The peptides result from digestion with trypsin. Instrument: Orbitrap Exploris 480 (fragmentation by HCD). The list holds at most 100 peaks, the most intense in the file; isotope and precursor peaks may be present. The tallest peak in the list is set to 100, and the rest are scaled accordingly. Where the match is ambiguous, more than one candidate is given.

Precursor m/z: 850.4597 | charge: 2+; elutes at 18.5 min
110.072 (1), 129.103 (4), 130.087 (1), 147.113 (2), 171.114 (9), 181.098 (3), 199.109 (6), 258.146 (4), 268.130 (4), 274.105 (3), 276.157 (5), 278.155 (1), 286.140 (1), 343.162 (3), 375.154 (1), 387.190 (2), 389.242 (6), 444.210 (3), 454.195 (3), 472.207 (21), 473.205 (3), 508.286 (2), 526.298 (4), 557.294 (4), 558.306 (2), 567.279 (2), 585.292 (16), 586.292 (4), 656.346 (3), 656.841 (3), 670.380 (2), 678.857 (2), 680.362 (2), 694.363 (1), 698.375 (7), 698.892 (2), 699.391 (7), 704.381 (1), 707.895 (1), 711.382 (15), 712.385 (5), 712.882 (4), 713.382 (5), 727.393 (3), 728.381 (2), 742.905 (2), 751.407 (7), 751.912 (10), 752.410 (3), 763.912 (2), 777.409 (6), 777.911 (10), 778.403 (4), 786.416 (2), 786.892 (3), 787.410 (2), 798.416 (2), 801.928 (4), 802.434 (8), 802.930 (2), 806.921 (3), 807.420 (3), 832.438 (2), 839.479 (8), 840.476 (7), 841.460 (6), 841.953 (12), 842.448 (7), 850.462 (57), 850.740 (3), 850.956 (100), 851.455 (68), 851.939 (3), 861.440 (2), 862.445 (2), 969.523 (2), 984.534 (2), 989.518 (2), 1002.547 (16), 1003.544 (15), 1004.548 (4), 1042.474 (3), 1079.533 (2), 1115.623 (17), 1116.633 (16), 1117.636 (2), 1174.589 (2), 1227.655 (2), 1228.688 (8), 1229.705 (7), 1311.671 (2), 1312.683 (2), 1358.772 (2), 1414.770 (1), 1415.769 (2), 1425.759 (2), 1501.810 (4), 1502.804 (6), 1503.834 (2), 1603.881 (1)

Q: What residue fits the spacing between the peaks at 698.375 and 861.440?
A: Gap 163.065: tyrosine (Y), residue mass 163.063.

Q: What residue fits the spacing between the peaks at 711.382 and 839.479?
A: The separation is 128.097, consistent with lysine (K) at residue mass 128.095.

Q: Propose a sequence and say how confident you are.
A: PTSGEIIYKGQHLEK (prob. 0.99)

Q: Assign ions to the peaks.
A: parent^2+i 850.956; parent^2+2i 851.455; parent^2 850.462; b(5) 472.207; y(9) 1115.623; b(6) 585.292; y(8) 1002.547; y(9)+i 1116.633; y(6) 711.382; y(8)+i 1003.544; parent-NH3^2 841.953; b(14)^2+i 777.911; y(13)^2+i 751.912; a(2) 171.114; y(7) 839.479; y(13)^2 751.407; parent-NH3^2+i 842.448; b(7) 698.375; y(7)+i 840.476; b(14)^2 777.409; y(3) 389.242; b(2) 199.109; y(13)+i 1502.804; parent-H2O^2 841.460; y(2) 276.157; y(6)+i 712.385; a(6) 557.294; b(6)+i 586.292; y(4) 526.298; y(1)-H2O 129.103; y(8)+2i 1004.548; y(14)^2 801.928; b(3)-H2O 268.130; y(13) 1501.810; a(3) 258.146; internal SGE 274.105; a(5) 444.210; y(13)^2+2i 752.410; b(5)-H2O 454.195; b(12)^2 656.346; b(4) 343.162; b(2)-H2O 181.098; y(12)-H2O^2 698.892; internal SGEI 387.190; b(8) 861.440; y(9)+2i 1117.636; y(1) 147.113; y(12)+i 1415.769; y(8)-H2O 984.534; y(4)-H2O 508.286; b(12) 1311.671; y(13)-NH3^2 742.905; b(7)-H2O 680.362; y(11)-H2O^2 670.380; b(8)+i 862.445; b(12)+i 1312.683; b(6)-H2O 567.279; y(12) 1414.770; b(3) 286.140; y(1)-NH3 130.087; internal TSGE 375.154; y(6)-NH3 694.363; Imm-H 110.072; y(12)^2 707.895; b(13)-NH3^2 704.381

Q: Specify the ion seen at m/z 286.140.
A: Peak at m/z 286.140, assigned b(3): the first 3 residues (PTS), charge 1+.

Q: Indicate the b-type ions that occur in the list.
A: b2, b3, b4, b5, b6, b7, b8, b12 and b14.

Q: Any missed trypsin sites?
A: Number missed: 1, directly after K9.

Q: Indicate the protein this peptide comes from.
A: ABC transporter (DEACI_2835, A0A8S0WGT0), residues 84 to 98.